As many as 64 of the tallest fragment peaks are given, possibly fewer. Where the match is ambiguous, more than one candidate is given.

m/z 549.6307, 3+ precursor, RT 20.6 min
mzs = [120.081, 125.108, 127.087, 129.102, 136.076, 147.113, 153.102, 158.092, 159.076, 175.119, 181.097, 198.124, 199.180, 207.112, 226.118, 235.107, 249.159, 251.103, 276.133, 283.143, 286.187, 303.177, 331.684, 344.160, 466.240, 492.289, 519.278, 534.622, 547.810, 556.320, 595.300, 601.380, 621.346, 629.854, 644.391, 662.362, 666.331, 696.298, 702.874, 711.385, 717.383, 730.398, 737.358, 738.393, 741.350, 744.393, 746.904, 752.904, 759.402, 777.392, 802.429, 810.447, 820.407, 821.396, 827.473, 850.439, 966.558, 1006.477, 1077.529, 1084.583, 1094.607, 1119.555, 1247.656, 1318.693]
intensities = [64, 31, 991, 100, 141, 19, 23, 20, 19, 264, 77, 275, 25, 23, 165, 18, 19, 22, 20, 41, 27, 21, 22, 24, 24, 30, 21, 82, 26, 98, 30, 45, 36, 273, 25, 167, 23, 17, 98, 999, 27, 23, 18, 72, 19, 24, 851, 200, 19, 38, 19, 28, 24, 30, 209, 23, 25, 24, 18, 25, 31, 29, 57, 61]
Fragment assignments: 175.12 y1 +R, 601.38 y5, 827.47 y7 +PE, 492.29 y8++ +R, 556.32 y9++ +Q, 629.85 y10++ +F, 711.39 y11++ +Y, 746.90 y12++ +A, 226.12 b2 +[+57.0215]-PA, 820.41 b6, 158.09 y1-NH3, 286.19 y2-NH3, 810.45 y7-NH3, 1094.61 y9-NH3, 547.81 y9-NH3++, 621.35 y10-NH3++, 702.87 y11-NH3++, 738.39 y12-NH3++, 127.09 a1, 198.12 a2, 207.11 internal AY-CO, 235.11 internal AY, 276.13 internal FQ, 595.30 internal YFQR, 120.08 imm. F, 136.08 imm. Y
Best candidate: [+57.0215]-PAYFQRPENALKR (0.80); or something unlisted (0.20)
Measured neutral mass: 1645.870 Da

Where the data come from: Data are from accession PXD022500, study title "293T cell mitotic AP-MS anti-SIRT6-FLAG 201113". Sampled organism(s): Homo sapiens. Recorded for this sample: strain: HEK293T; material: cells; treatment: paclitaxel (mitotic arrest); time: mitosis; medium: DMEM with 10% fetal bovine serum; extract: anti-FLAG immunoprecipitation, in-gel digest. enzyme=trypsin. The measurements used Q Exactive HF as the mass spectrometer and HCD for fragmentation.